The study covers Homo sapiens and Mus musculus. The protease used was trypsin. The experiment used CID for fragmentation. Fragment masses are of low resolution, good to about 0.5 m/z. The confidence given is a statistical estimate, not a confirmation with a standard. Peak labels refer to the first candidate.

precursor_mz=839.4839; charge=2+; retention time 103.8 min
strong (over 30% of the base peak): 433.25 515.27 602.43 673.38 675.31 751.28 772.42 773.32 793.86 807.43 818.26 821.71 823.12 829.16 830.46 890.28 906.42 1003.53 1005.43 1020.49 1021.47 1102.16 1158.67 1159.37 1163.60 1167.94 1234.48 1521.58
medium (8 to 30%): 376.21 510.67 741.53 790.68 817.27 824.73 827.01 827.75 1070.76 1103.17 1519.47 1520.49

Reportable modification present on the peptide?
Yes, as follows: a TMT 6/10/11-plex tag on the N-terminus, carbamidomethylation on C8 and a TMT 6/10/11-plex tag on K12.

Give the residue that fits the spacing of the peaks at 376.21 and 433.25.
A gap of 57.04 fits glycine (G), residue mass 57.02.

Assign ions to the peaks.
376.21 = y1, 433.25 = y2, 675.31 = y4, 906.42 = y6, 1005.43 = y7, 1163.60 = y9, 1234.48 = y10, 515.27 = b3, 602.43 = b4, 673.38 = b5, 772.42 = b6, 1003.53 = b8, 830.46 = precursor-H2O(2+), 773.32 = b6 isotope

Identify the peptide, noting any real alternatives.
[+229.1629]-TLASAVAC[+57.0215]LEGK[+229.1629]
Probability correct: 99%
Competing matches: none found

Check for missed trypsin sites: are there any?
No missed cleavages.

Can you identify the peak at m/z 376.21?
m/z: 376.21 | Ion: y1 | Description: the last residue (K), charge 1+

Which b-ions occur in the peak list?
b3, b4, b5, b6 and b8.

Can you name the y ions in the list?
y1, y2, y4, y6, y7, y9 and y10.